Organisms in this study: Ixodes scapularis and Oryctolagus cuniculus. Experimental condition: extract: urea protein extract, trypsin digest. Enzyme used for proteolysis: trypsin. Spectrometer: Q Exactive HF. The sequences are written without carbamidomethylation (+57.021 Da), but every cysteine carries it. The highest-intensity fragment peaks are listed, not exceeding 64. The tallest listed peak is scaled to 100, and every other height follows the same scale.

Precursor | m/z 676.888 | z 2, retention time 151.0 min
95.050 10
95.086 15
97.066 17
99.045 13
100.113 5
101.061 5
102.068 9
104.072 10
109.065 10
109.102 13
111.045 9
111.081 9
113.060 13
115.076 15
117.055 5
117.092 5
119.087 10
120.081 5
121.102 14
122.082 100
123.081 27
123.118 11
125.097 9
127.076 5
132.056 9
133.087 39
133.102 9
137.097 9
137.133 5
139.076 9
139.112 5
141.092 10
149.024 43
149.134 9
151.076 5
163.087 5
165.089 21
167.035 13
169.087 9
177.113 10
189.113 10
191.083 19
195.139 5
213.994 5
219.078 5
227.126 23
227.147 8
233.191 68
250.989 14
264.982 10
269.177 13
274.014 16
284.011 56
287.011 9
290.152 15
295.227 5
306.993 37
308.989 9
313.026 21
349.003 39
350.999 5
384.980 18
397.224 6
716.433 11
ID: unidentified